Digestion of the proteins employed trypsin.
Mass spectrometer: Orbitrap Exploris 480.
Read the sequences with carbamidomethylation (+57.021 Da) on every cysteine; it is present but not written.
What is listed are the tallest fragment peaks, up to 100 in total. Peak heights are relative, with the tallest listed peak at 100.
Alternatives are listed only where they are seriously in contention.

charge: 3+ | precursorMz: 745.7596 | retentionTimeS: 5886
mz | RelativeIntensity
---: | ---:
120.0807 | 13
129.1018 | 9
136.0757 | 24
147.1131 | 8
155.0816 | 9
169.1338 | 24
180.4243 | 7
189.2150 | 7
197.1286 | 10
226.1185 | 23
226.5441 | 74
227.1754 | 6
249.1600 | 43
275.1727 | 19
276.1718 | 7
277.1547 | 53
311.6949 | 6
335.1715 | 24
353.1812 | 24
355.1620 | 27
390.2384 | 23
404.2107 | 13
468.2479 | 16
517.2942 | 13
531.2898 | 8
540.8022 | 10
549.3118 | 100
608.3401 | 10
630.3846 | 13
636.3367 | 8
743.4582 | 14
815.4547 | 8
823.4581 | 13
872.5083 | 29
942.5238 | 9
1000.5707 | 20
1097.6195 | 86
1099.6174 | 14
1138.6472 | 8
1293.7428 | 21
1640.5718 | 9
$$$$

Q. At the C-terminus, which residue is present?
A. Lysine, symbol K.

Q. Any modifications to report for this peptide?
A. The answer is no.

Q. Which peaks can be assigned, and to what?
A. 147.11 y1, 275.17 y3, 404.21 y4, 517.29 y5, 630.38 y6, 743.46 y7, 872.51 y8, 1000.57 y9, 1097.62 y10, 549.31 y10++, 1293.74 y12, 823.46 y16++, 277.15 b2, 390.24 b3, 942.52 b9, 1138.65 b11, 129.10 y1-H2O, 540.80 y10-NH3++, 249.16 a2, 155.08 internal-PG, 169.13 internal-PV-CO, 197.13 internal-PV, 226.12 internal-PQ, 227.18 internal-LL, 353.18 internal-PGPT, 355.16 internal-PQE, 468.25 internal-PQEI, 136.08 immonium Y

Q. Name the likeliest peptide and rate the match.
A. YLLLSPGPTPVPQEILLEGAK - near certain, 99%